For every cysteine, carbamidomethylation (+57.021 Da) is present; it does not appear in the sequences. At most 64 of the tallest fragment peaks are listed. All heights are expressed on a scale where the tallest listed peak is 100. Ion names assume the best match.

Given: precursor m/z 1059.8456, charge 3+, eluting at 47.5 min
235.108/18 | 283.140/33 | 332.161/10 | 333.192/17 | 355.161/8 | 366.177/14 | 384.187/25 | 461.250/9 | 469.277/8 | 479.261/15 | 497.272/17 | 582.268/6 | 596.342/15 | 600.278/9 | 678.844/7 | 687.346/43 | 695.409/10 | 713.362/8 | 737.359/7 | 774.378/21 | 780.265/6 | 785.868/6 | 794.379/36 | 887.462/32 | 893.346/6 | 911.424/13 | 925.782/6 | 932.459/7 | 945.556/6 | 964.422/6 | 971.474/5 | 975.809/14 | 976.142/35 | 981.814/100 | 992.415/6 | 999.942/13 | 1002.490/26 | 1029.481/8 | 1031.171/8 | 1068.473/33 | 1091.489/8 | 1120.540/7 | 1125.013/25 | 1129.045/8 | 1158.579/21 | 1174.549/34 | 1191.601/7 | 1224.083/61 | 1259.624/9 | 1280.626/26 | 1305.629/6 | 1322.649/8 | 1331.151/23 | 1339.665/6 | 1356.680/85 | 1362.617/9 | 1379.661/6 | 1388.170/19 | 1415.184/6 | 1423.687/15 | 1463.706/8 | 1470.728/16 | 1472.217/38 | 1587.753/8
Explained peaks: 333.19 y2 | 461.25 y3 | 687.35 y5 | 774.38 y6 | 887.46 y7 | 1002.49 y8 | 1158.58 y10 | 1259.62 y11 | 1356.68 y12 | 678.84 y12 2+ | 1470.73 y13 | 964.42 y16 2+ | 999.94 y17 2+ | 1068.47 y18 2+ | 1125.01 y19 2+ | 1174.55 y20 2+ | 1224.08 y21 2+ | 1280.63 y22 2+ | 1331.15 y23 2+ | 1388.17 y24 2+ | 1423.69 y25 2+ | 1472.22 y26 2+ | 981.81 y26 3+ | 235.11 b2 | 332.16 b3 | 911.42 b16 2+ | 1379.66 y24-NH3 2+ | 1415.18 y25-NH3 2+ | 1463.71 y26-NH3 2+ | 600.28 b6-H2O | 713.36 b7-H2O | 283.14 internal PAN | 355.16 internal PEQ | 384.19 internal PANT | 497.27 internal PANTI | 596.34 internal PANTIV
Candidates, best first:
  SFPANTIVVLHACCHNPTGVDLSPEQWK	0.99
Modifications: only the fixed ones
Elemental formula: C140H213N39O42S2
Error: -0.7 ppm
Matched intensity: 76%
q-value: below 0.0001
Observed mass: 3176.515 Da
Residues the ladder does not order: S1-F2, C13-H15, G19-V20, P24-E25, W27-K28

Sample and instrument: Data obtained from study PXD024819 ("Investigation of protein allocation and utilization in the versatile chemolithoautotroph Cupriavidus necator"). The sample analysed here came from Cupriavidus necator H16. Recorded for this sample: strain: H16 (DSM 428); genome: GCA_000009285.2; material: whole cells; setting: chemostat steady state; medium: minimal medium, ammonium limitation (fructose carbon source); dilution rate: 0.20 per hour. Digested with trypsin. For these measurements the instrument was Q Exactive HF and fragmentation was done by HCD.